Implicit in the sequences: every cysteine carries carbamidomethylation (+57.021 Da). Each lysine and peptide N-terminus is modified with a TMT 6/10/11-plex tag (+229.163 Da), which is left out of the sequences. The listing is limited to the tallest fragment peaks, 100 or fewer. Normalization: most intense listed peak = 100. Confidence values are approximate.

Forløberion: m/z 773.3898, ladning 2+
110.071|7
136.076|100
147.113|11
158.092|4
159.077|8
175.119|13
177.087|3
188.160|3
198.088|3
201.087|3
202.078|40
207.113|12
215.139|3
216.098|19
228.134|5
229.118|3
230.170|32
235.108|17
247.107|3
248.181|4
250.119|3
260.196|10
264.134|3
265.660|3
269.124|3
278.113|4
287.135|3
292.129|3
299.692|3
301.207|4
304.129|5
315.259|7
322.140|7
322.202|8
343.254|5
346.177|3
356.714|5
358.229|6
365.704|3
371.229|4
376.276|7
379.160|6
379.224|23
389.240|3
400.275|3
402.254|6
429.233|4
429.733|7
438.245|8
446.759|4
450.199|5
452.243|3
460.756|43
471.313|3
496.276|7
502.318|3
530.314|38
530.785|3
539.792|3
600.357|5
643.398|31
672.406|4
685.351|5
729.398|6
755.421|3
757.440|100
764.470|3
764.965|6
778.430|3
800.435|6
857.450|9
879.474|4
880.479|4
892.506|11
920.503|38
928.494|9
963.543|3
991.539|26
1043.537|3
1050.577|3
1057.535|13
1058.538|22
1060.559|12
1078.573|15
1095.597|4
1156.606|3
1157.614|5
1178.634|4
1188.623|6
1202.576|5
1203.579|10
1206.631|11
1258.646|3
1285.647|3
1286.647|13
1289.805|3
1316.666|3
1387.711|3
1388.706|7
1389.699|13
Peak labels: 136.076 -> Imm-Y | 159.077 -> y2-H2O | 177.087 -> y2 | 198.088 -> internal-SQ-H2O | 207.113 -> internal-YA-CO | 216.098 -> internal-SQ | 228.134 -> internal-LN | 230.170 -> tag ion | 235.108 -> internal-YA | 250.119 -> internal-NY-CO | 264.134 -> internal-QY-CO | 269.124 -> internal-ASQ-H2O | 278.113 -> internal-NY | 287.135 -> internal-ASQ | 292.129 -> internal-QY | 301.207 -> b1 | 322.140 -> y3-H2O | 379.160 -> internal-SQY | 402.254 -> b2 | 450.199 -> y4-H2O | 502.318 -> a3 | 530.314 -> b3 | 643.398 -> b4 | 757.440 -> b5 | 892.506 -> a6 | 920.503 -> b6 | 963.543 -> a7 | 991.539 -> b7 | 1050.577 -> a8 | 1060.559 -> b8-H2O | 1078.573 -> b8 | 1178.634 -> a9 | 1188.623 -> b9-H2O | 1206.631 -> b9
Possible sequences:
1. ATQLNYASQYAS: 0.99
Mods: only the fixed ones | Precursor mass error: -1.5 ppm | Share of listed intensity explained: 54% | Backbone bonds with an ion: 10 of 11 | Observed mass: 1544.765 Da | Order not shown by the fragments: A11-S12

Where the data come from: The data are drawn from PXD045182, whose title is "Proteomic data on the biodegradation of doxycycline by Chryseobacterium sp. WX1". Organism of origin: Chryseobacterium sp. P567. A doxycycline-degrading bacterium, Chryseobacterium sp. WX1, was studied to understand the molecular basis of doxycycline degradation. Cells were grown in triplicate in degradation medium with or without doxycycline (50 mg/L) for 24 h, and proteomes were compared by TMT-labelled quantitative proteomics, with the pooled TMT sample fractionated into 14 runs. Sample conditions: strain: WX1; material: cells; time: 24 h; medium: doxycycline degradation medium. Cleavage enzyme: trypsin. MS instrument: Orbitrap Exploris 480 | fragmentation: HCD.